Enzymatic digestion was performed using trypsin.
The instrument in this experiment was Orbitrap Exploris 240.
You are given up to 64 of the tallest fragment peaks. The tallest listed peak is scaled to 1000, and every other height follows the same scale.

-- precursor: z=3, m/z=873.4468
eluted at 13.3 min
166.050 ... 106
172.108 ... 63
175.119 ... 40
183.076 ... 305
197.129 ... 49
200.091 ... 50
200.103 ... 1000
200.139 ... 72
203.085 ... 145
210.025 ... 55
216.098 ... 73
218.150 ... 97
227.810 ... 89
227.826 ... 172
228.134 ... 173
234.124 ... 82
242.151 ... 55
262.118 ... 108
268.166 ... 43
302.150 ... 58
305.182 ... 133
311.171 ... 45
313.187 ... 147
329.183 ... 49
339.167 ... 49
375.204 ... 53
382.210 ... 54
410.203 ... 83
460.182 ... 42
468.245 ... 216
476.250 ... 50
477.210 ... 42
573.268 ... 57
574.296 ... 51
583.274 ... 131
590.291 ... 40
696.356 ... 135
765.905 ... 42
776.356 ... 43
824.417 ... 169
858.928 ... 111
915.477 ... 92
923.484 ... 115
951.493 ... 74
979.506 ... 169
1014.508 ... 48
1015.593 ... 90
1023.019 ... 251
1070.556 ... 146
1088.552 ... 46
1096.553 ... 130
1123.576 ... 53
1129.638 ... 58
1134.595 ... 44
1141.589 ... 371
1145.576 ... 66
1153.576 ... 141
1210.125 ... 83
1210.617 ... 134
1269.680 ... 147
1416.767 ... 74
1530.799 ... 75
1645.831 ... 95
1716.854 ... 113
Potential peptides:
1) AQLNFSGAIADNFKAFVQLDYSAK (99%)
Theoretical neutral mass: 2617.3177 Da; Precursor mass error: +0.4 ppm; Protein's organism: Campylobacter jejuni; Precursor neutral mass: 2617.319 Da
Interpreted peaks:
172.108	a2
183.076	b2-NH3
200.103	b2
200.139	y2-H2O
216.098	int(SGA)
218.150	y2
228.134	int(LN)
234.124	int(NF-CO)
242.151	int(QL)
262.118	int(NF)
305.182	y3
313.187	b3
329.183	int(SGAI)
375.204	int(LNF)
410.203	b4-NH3
468.245	y4
574.296	b5
583.274	y5
696.356	y6
765.905	y13++
824.417	y7
858.928	y15++
915.477	y16++
923.484	y8
979.506	y18++
1014.508	y19-NH3++
1023.019	y19++
1070.556	y9
1088.552	b11
1096.553	y20++
1123.576	y10-H2O
1141.589	y10
1153.576	y21++
1210.125	y22++
1210.617	y22++ isotope
1269.680	y11
1416.767	y12
1530.799	y13
1645.831	y14
1716.854	y15